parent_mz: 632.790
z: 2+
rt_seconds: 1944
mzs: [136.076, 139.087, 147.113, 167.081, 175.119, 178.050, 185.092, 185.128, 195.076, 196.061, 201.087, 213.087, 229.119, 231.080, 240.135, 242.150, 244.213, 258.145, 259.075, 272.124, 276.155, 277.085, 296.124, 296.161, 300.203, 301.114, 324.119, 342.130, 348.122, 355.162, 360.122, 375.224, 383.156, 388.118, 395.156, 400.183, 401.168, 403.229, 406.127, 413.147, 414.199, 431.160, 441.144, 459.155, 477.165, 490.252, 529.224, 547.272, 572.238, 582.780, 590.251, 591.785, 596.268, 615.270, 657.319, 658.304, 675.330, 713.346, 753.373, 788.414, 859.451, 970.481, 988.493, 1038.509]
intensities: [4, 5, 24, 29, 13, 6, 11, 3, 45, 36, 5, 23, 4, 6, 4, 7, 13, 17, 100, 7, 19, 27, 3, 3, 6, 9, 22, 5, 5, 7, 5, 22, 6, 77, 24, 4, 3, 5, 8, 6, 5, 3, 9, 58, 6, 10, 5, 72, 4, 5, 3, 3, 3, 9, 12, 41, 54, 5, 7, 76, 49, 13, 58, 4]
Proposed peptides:
1) EM(ox)EALQGDVEK [99%]
PTMs: oxidation on M2
Calculated mass: 1263.5653 Da
Share of listed intensity explained: 73%
Cleavages seen: 9 of 10
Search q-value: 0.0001
Source protein: Cortexillin, putative (EHI_104560, B1N341)
Measured neutral mass: 1263.565 Da
Peak assignments: 147.113 y1, 276.155 y2, 375.224 y3, 490.252 y4, 547.272 y5, 675.330 y6, 788.414 y7, 859.451 y8, 988.493 y9, 277.085 b2, 406.127 b3, 477.165 b4, 590.251 b5, 258.145 y2-H2O, 657.319 y6-H2O, 658.304 y6-NH3, 970.481 y9-H2O, 213.087 b2-CH4SO, 259.075 b2-H2O, 342.130 b3-CH4SO, 388.118 b3-H2O, 459.155 b4-H2O, 572.238 b5-H2O, 185.128 internal-AL, 201.087 internal-EA, 229.119 internal-VE, 242.150 internal-LQ, 272.124 internal-GDV, 301.114 internal-QGD, 348.122 internal-M(ox)EA, 400.183 internal-QGDV, 401.168 internal-GDVE, 414.199 internal-LQGD

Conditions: The biological source of the sample is Entamoeba histolytica HM-1:IMSS. The sample: strain: HM-1:IMSS; material: trophozoites; genotype: empty vector (pEhEx-HA mock); treatment: DSP crosslinking; medium: BIS medium; extract: anti-HA co-immunoprecipitation eluate. The digestion used trypsin. Data were collected on Orbitrap Fusion Lumos.